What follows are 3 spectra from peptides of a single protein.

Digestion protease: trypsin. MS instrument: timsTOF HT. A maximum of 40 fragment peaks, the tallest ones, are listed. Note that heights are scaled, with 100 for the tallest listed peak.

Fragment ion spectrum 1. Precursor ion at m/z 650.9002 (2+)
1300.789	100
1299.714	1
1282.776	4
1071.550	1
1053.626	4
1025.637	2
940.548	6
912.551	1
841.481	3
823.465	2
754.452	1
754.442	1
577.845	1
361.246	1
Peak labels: 361.246 is y_3, 577.845 is b_10^2, 754.442 is b_6, 823.465 is b_7-18, 841.481 is b_7, 912.551 is a_8, 940.548 is b_8, 1025.637 is a_9, 1053.626 is b_9, 1300.789 is precursor
Potential peptides: {"LREELISVLTK": "99%"}

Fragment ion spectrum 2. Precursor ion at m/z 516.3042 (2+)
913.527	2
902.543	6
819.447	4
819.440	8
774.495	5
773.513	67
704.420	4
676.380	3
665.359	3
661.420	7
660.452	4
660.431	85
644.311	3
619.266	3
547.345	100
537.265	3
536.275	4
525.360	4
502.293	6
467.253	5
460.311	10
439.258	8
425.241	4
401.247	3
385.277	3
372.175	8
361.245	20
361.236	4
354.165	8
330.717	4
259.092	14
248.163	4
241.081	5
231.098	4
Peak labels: 231.098 is a_2, 241.081 is b_2-18, 248.163 is y_2, 259.092 is b_2, 330.717 is y_6^2, 354.165 is b_3-18, 361.245 is y_3, 372.175 is b_3, 460.311 is y_4, 467.253 is b_4-18, 547.345 is y_5, 660.431 is y_6, 773.513 is y_7, 902.543 is y_8
Potential peptides: {"EELISVLTK": "99%"}

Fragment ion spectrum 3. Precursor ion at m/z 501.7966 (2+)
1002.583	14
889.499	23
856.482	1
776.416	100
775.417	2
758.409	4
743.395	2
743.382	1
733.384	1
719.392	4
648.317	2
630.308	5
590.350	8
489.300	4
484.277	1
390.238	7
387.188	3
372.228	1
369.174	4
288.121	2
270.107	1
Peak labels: 270.107 is internal-GET-18, 288.121 is internal-GET, 372.228 is y_3-18, 387.188 is internal-GETV, 390.238 is y_3, 489.300 is y_4, 590.350 is y_5, 719.392 is y_6, 758.409 is y_7-18, 776.416 is y_7, 856.482 is b_8, 889.499 is y_8, 1002.583 is precursor
Potential peptides: {"IIGETVKDK": "99%"}

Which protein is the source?
Phage protein (A0A6M4B7L5, Pseudomonas phage).

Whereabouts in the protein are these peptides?
LREELISVLTK (18-28), EELISVLTK (20-28), IIGETVKDK (29-37).

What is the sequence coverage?
They cover 20 of 83 residues (24%).